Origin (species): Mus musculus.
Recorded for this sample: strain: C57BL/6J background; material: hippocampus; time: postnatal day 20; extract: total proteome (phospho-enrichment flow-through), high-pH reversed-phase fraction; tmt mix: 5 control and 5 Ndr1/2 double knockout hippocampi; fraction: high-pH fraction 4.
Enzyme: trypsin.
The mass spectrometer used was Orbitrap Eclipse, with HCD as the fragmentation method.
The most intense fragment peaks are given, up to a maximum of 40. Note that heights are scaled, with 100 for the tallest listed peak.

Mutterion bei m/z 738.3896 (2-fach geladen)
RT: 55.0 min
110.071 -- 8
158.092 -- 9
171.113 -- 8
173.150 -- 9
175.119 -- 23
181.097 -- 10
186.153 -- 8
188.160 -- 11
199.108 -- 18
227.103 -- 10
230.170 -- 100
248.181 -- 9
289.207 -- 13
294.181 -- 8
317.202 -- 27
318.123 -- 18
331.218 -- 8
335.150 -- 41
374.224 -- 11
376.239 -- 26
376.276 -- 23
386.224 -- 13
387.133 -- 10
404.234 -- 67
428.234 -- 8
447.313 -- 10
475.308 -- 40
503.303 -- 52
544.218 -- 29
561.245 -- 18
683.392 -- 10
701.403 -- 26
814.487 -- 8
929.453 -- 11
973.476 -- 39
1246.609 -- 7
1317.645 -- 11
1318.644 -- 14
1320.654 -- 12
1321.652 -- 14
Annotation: 175.119 is y1; 335.150 is y2; 561.245 is y4; 973.476 is y8; 317.202 is b1; 404.234 is b2; 503.303 is b3; 701.403 is b5; 814.487 is b6; 158.092 is y1-NH3; 318.123 is y2-NH3; 544.218 is y4-NH3; 386.224 is b2-H2O; 683.392 is b5-H2O; 289.207 is a1; 376.239 is a2; 475.308 is a3; 171.113 is internal-PT-CO; 181.097 is internal-PT-H2O; 199.108 is internal-PT; 227.103 is internal-PE; 387.133 is internal-PEC(+57.02); 230.170 is tag ion
Assignment: (+229.16)-SSVPTITPEC(+57.02)R, probability 99%
Mods: a TMT 6/10/11-plex tag on the N-terminus and carbamidomethylation on C10; Elemental formula: C59[13C]4H107N16[15N]O21S; Theoretical neutral mass: 1474.7653 Da; Precursor error: -0.4 ppm; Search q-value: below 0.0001; Source protein: Secretogranin-1 (Chgb, P16014); Location: 48-58; Organism: Mus musculus; Precursor neutral mass: 1474.765 Da